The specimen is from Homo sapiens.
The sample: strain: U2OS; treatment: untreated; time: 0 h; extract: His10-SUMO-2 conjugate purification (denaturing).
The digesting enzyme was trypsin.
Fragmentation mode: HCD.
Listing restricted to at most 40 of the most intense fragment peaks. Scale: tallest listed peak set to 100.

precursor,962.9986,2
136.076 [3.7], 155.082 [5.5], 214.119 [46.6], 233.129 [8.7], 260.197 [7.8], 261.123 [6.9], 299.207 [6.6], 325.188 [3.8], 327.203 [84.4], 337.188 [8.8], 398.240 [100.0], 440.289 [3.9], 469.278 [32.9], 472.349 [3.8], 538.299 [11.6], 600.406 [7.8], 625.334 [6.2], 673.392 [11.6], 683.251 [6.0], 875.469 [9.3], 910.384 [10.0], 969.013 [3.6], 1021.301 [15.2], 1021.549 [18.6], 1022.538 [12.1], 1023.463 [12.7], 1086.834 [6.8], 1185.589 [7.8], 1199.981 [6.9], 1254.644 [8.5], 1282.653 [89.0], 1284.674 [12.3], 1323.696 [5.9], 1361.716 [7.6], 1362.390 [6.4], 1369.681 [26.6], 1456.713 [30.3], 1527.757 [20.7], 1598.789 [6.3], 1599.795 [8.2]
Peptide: [+43.0058]-AVLAASSPYFC[+57.0215]DQVLLK
Confidence in the match: 99%
Could also be: none found
Modified residues: carbamylation on the N-terminus and carbamidomethylation on C11
Protein's organism: Homo sapiens
Order not shown by the fragments: A1-V2, C11-D12, V14-L15, L16-K17
Matched peaks:
136.076 [3.7] imm Y, 155.082 [5.5] ?, 214.119 [46.6] b_2, 233.129 [8.7] int(PY-CO), 260.197 [7.8] y_2, 261.123 [6.9] int(PY), 299.207 [6.6] a_3, 325.188 [3.8] ?, 327.203 [84.4] b_3, 337.188 [8.8] ?, 398.240 [100.0] b_4, 440.289 [3.9] ?, 469.278 [32.9] b_5, 472.349 [3.8] y_4, 538.299 [11.6] b_6-H2O, 600.406 [7.8] y_5, 625.334 [6.2] b_7-H2O, 673.392 [11.6] ?, 683.251 [6.0] int(PYFC[+57.0215]D), 875.469 [9.3] y_7, 910.384 [10.0] ?, 969.013 [3.6] ?, 1021.301 [15.2] ?, 1021.549 [18.6] ?, 1022.538 [12.1] y_8, 1023.463 [12.7] ?, 1086.834 [6.8] ?, 1185.589 [7.8] y_9, 1199.981 [6.9] ?, 1254.644 [8.5] ?, 1282.653 [89.0] y_10, 1284.674 [12.3] ?, 1323.696 [5.9] ?, 1361.716 [7.6] ?, 1362.390 [6.4] ?, 1369.681 [26.6] y_11, 1456.713 [30.3] y_12, 1527.757 [20.7] y_13, 1598.789 [6.3] y_14, 1599.795 [8.2] y_14 13C